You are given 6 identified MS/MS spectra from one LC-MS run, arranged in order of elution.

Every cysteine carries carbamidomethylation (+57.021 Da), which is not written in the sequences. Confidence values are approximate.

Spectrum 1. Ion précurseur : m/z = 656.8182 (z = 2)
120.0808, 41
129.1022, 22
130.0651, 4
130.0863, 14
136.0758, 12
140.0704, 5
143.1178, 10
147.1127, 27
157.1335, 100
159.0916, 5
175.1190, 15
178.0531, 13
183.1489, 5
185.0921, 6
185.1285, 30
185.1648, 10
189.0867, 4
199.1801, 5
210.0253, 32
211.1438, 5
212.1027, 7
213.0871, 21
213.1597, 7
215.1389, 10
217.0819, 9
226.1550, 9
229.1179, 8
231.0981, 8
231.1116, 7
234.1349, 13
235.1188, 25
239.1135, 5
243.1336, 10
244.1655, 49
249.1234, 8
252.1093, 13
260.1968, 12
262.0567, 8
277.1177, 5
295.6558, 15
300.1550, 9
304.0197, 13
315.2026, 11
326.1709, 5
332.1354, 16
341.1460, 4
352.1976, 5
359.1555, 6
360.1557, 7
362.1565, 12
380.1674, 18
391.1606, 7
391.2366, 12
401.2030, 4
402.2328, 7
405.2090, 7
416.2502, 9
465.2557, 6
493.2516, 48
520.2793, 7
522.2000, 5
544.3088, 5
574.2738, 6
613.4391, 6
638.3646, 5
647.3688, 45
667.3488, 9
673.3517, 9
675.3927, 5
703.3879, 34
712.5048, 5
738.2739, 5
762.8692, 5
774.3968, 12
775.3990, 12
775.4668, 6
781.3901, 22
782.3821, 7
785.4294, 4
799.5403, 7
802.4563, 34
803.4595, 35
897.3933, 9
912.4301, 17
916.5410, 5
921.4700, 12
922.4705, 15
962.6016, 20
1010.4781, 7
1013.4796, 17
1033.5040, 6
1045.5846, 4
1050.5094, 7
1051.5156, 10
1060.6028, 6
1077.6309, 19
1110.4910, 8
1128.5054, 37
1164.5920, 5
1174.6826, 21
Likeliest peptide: ALDTMNFEMLK
Probability correct: 99%
Ions assigned: 120.0808: immonium F | 129.1022: y1-H2O | 130.0863: y1-NH3 | 147.1127: y1 | 157.1335: a2 | 185.1285: b2 | 260.1968: y2 | 300.1550: b3 | 391.1606: int(NFE) | 391.2366: y3 | 401.2030: b4 | 520.2793: y4 | 522.2000: int(MNFE) | 667.3488: y5 | 781.3901: y6 | 912.4301: y7 | 1013.4796: y8 | 1110.4910: y9-H2O | 1128.5054: y9

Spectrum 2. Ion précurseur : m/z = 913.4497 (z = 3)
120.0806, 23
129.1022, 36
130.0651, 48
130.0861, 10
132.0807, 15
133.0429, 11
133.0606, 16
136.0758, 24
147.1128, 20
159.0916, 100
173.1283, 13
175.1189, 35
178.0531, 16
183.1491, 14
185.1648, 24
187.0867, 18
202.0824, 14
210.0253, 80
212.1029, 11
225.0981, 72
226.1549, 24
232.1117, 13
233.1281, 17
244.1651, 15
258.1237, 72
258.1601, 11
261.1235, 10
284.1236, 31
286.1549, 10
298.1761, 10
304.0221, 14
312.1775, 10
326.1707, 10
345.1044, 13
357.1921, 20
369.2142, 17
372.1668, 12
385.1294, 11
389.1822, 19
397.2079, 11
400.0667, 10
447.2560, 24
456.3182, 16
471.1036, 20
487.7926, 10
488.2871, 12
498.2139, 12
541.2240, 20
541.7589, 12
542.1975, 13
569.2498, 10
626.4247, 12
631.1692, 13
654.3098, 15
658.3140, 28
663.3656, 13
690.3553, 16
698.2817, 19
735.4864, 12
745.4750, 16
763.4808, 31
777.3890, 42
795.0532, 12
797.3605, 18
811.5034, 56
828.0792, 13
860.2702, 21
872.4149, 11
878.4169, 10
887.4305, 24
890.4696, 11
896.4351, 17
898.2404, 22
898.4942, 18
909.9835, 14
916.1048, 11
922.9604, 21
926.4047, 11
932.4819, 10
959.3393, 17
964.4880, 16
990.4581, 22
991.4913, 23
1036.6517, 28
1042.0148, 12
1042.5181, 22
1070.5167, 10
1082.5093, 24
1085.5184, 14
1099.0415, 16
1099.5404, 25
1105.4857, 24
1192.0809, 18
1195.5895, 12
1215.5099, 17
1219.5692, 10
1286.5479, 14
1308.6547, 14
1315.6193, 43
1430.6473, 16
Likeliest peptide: CVLTHSPTWIIDPIDGTCNFVHR
Probability correct: 90%
Ions assigned: 120.0806: immonium F | 133.0429: a1 | 159.0916: immonium W | 175.1189: y1 | 232.1117: a2 | 312.1775: y2 | 326.1707: int(IDP) | 541.7589: b9^2 | 658.3140: y11^2 | 878.4169: b8-H2O | 896.4351: b8 | 990.4581: y8 | 1082.5093: b9 | 1105.4857: y9 | 1195.5895: b10 | 1315.6193: y11 | 1430.6473: y12

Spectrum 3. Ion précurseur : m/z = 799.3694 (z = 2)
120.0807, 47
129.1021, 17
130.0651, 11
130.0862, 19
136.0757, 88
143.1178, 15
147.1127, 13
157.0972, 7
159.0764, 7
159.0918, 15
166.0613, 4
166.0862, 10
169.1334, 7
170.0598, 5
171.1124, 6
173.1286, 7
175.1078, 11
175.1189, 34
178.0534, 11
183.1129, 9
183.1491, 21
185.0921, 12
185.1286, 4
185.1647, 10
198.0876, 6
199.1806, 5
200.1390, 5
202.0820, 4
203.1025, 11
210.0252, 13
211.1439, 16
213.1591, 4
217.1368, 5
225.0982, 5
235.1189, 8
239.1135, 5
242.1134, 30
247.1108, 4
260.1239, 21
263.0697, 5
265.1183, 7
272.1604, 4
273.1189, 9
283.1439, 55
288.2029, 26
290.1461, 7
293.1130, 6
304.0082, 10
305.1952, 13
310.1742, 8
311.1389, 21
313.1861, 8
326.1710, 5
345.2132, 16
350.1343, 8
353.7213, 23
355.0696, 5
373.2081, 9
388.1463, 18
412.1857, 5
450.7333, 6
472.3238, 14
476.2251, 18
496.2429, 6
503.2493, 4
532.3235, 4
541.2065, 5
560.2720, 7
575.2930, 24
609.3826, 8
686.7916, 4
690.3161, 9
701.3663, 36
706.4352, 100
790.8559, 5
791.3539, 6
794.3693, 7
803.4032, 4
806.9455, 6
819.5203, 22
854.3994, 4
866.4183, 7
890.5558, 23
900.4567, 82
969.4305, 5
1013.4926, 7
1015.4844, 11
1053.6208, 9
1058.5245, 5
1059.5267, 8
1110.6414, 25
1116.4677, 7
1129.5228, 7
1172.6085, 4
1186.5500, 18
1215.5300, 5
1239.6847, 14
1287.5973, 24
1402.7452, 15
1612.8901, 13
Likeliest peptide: FYTGNDPLDVWDR
Probability correct: 99%
Ions assigned: 120.0807: immonium F | 136.0757: immonium Y | 159.0918: immonium W | 175.1189: y1 | 273.1189: y2-NH3 | 283.1439: a2 | 290.1461: y2 | 311.1389: b2 | 326.1710: int(DPL) | 388.1463: int(TGND) | 412.1857: b3 | 450.7333: y7^2 | 476.2251: y3 | 575.2930: y4 | 690.3161: y5 | 790.8559: p-NH3^2 | 791.3539: p-NH3^2 M+1 | 803.4032: y6 | 900.4567: y7 | 1015.4844: y8 | 1129.5228: y9 | 1186.5500: y10 | 1287.5973: y11

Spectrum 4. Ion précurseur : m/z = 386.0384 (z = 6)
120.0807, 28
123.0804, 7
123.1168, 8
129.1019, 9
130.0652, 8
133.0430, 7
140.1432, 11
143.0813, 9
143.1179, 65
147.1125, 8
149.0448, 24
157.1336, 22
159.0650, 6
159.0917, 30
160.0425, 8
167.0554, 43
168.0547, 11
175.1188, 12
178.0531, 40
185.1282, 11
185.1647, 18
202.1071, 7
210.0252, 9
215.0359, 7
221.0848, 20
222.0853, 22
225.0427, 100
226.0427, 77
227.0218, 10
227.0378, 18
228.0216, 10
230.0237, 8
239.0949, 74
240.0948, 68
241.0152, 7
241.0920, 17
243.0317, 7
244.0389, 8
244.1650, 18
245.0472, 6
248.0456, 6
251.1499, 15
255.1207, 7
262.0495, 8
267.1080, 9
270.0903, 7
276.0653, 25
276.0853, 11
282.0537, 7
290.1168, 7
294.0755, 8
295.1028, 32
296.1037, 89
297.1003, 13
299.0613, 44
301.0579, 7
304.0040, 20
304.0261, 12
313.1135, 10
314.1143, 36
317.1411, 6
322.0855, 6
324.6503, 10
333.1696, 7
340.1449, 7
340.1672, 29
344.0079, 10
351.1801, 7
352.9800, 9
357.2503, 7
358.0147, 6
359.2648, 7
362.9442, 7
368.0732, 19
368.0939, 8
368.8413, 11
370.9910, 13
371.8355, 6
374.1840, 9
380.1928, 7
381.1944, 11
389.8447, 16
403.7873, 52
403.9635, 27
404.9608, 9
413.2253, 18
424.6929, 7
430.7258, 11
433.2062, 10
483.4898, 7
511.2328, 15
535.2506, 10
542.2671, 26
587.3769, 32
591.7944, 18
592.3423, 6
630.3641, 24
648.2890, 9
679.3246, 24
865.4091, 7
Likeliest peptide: GIVLHELMHVLGFWHEHTR
Probability correct: 90%
Ions assigned: 120.0807: immonium F | 143.1179: a2 | 159.0917: immonium W | 175.1188: y1 | 340.1672: y5^2 | 413.2253: y3 | 424.6929: y6-NH3^2 | 433.2062: y6^2 | 535.2506: y8^2 | 542.2671: y4 | 591.7944: y9^2 | 679.3246: y5 | 865.4091: y6

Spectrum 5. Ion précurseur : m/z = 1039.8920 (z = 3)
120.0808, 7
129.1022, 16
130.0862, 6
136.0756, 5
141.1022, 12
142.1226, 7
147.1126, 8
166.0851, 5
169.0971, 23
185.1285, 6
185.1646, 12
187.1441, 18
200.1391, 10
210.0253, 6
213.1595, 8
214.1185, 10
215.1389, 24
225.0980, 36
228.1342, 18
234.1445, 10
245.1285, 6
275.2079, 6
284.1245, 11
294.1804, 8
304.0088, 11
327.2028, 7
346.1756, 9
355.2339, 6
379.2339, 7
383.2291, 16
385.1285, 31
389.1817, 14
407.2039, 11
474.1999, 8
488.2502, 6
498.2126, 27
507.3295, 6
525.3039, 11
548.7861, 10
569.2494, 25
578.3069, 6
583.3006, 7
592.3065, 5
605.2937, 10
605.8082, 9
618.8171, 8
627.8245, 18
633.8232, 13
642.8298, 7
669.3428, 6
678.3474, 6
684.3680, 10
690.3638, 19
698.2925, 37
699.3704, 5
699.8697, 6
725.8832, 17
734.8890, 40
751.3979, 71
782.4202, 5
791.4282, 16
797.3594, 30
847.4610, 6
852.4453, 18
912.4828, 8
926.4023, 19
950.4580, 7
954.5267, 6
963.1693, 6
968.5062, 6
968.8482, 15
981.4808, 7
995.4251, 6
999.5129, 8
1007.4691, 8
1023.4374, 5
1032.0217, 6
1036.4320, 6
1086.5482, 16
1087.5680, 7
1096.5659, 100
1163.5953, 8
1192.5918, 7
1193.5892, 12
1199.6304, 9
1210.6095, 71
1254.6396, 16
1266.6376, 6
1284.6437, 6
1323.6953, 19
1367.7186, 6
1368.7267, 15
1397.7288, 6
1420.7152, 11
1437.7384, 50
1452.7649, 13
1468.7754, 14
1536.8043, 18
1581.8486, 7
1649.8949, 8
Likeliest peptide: LTPAPLKDEMTSLALVNINPFTPESYKK
Probability correct: 99%
Ions assigned: 120.0808: immonium F | 129.1022: y1-H2O | 130.0862: y1-NH3 | 136.0756: immonium Y | 141.1022: int(PA-CO) | 147.1126: y1 | 169.0971: int(PA) | 185.1285: int(LA) | 185.1646: int(LV-CO) | 187.1441: a2 | 200.1391: int(NI-CO) | 213.1595: int(LV) | 214.1185: int(VN) | 215.1389: b2 | 228.1342: int(NI) | 245.1285: int(PF) | 275.2079: y2 | 294.1804: b3-H2O | 327.2028: int(LVN) | 346.1756: int(PFT) | 355.2339: a4 | 379.2339: int(PAPL) | 383.2291: b4 | 507.3295: int(PAPLK) | 525.3039: y4 | 548.7861: b10^2 | 605.2937: int(PESYK) | 605.8082: y10^2 | 633.8232: b12-H2O^2 | 642.8298: b12^2 | 690.3638: b13-H2O^2 | 699.3704: b13^2 | 699.8697: b13^2 M+1 | 725.8832: b14-H2O^2 | 734.8890: b14^2 | 751.3979: y6 | 782.4202: b15-H2O^2 | 791.4282: b15^2 | 852.4453: y7 | 954.5267: b18^2 | 968.5062: y26^3 | 968.8482: y26^3 M+1 | 999.5129: y8 | 1096.5659: b10 | 1192.5918: y10-H2O | 1193.5892: y10-NH3 | 1210.6095: y10 | 1254.6396: y22-NH3^2 | 1266.6376: b12-H2O | 1284.6437: b12 | 1323.6953: y11 | 1397.7288: b13 | 1420.7152: y12-NH3 | 1437.7384: y12 | 1468.7754: b14 | 1536.8043: y13 | 1581.8486: b15 | 1649.8949: y14

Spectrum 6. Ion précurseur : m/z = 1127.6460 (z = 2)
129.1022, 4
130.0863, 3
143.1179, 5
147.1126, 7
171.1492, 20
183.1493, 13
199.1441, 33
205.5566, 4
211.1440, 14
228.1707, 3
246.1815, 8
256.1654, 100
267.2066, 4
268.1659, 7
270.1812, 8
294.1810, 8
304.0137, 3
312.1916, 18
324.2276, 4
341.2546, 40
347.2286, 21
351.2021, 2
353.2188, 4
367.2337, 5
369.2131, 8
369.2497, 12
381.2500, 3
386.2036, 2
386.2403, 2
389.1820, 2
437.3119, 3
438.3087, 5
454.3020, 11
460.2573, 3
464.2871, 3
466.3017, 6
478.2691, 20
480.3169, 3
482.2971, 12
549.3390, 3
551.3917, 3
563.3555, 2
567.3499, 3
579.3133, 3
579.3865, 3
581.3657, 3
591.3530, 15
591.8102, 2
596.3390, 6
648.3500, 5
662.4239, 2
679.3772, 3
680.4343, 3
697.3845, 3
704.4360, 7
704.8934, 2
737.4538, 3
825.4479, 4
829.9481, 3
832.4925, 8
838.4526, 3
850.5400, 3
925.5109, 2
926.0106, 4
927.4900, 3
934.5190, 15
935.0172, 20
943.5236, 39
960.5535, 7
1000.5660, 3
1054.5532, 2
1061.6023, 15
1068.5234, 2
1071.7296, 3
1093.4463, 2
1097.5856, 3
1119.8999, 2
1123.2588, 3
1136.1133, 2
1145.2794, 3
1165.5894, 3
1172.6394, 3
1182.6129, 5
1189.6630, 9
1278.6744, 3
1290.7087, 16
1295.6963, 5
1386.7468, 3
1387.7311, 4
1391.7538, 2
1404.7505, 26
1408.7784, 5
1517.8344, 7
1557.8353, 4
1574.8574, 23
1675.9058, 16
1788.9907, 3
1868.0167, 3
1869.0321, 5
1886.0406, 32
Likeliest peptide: VVGLPLTGLNTQTQQLLMTVK
Probability correct: 99%
Ions assigned: 129.1022: y1-H2O | 130.0863: y1-NH3 | 147.1126: y1 | 171.1492: a2 | 183.1493: int(LP-CO) | 199.1441: b2 | 211.1440: int(LP) | 228.1707: a3 | 246.1815: y2 | 256.1654: b3 | 268.1659: int(GLP) | 270.1812: int(VGL) | 294.1810: int(PLT-H2O) | 312.1916: int(PLT) | 324.2276: int(LPL) | 341.2546: a4 | 347.2286: y3 | 367.2337: int(VGLP) | 369.2131: int(PLTG) | 369.2497: b4 | 381.2500: int(GLPL) | 386.2036: int(TGLN) | 438.3087: a5 | 460.2573: y4-H2O | 466.3017: b5 | 478.2691: y4 | 482.2971: int(PLTGL) | 551.3917: a6 | 579.3865: b6 | 591.3530: y5 | 596.3390: int(PLTGLN) | 662.4239: b7-H2O | 680.4343: b7 | 704.4360: y6 | 737.4538: b8 | 829.9481: y15-NH3^2 | 832.4925: y7 | 838.4526: y15^2 | 850.5400: b9 | 934.5190: y17-H2O^2 | 935.0172: y17-NH3^2 | 943.5236: y17^2 | 960.5535: y8 | 1061.6023: y9 | 1172.6394: y10-NH3 | 1189.6630: y10 | 1290.7087: y11 | 1386.7468: y12-H2O | 1387.7311: y12-NH3 | 1404.7505: y12 | 1517.8344: y13 | 1557.8353: y14-NH3 | 1574.8574: y14 | 1675.9058: y15 | 1788.9907: y16 | 1868.0167: y17-H2O | 1869.0321: y17-H2O M+1 | 1886.0406: y17

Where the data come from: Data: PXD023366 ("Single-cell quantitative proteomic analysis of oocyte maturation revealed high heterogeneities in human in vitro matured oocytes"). Taxonomy: Homo sapiens. Single oocytes lysed in RapiGest, reduced with DTT, alkylated with iodoacetamide, digested with trypsin, desalted on StageTips; label-free LC-MS/MS on a Q Exactive HF. The digesting enzyme was trypsin. Mass spectrometer Q Exactive HF, fragmentation HCD.